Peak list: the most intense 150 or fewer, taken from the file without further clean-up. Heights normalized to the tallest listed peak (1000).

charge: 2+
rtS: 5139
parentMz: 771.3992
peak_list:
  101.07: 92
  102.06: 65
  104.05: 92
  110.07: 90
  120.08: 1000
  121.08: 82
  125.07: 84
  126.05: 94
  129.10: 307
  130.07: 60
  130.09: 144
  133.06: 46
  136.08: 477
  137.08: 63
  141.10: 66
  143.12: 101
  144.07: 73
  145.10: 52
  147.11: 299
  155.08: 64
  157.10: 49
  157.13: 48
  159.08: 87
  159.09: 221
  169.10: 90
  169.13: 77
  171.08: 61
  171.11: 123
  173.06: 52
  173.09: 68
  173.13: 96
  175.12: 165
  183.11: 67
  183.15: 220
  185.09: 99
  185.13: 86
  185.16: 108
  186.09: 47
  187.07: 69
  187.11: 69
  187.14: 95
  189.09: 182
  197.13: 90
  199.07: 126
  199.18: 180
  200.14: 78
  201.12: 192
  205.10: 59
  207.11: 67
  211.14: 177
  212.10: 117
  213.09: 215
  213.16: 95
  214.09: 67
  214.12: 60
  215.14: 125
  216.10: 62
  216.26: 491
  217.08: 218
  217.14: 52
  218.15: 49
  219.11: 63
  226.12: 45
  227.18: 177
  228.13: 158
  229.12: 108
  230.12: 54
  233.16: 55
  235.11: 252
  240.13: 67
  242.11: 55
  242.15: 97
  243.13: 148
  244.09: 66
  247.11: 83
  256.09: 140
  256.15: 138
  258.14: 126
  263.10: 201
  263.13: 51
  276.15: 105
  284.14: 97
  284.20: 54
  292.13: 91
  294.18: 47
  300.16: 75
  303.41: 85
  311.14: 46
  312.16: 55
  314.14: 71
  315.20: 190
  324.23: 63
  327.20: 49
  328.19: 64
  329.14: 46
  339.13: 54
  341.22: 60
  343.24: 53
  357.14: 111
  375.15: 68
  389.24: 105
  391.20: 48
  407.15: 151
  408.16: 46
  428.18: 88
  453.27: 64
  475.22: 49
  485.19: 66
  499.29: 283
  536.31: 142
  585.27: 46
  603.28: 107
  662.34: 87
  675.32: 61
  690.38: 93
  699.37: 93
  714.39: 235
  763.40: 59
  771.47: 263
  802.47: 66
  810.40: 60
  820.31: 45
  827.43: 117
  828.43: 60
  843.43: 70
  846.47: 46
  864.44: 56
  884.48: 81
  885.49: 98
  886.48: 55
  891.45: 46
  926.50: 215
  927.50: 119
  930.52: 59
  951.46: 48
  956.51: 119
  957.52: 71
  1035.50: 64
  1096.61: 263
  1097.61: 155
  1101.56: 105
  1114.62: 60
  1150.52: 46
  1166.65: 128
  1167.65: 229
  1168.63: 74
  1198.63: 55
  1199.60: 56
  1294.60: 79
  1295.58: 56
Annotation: y1 +K (147.11), y2 +E (276.15), y3 +I (389.24), y4 +F (536.31), y5 +Y (699.37), y6 +Q (827.43), y7 +V (926.50), y9 +GL (1096.61), y10 +A (1167.65), b2 +DT (217.08), b4 +GT (375.15), b9 (843.43), y1-H2O (129.10), y1-NH3 (130.09), y2-H2O (258.14), y6-NH3 (810.40), b2-H2O (199.07), b3-H2O (256.09), b4-H2O (357.14), b5-H2O (428.18), b6-H2O (485.19), a2 (189.09), int(GTA-H2O) (212.10), int(GTA) (230.12), int(AGL) (242.15), int(LVQ) (341.22), int(VQY) (391.20), imm Q (101.07), imm E (102.06), imm F (120.08), imm Y (136.08), imm F iso1 (121.08), imm Y iso1 (137.08), y6 iso1 (828.43), y7 iso1 (927.50), y9 iso1 (1097.61)
Suggested sequence: DTGTAGLVQYFIEK
Estimated confidence: 99%
Chemical formula: C70H108N16O23
Theoretical neutral mass: 1540.7773 Da
Cleavages seen: 10 of 13
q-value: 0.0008
Taxon: Mus musculus
Precursor neutral mass: 1540.784 Da

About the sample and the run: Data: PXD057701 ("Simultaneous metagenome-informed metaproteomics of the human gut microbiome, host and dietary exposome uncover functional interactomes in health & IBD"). Species listed for the study: Homo sapiens and Mus musculus. Proteins were digested with trypsin. Fragmentation mode: HCD.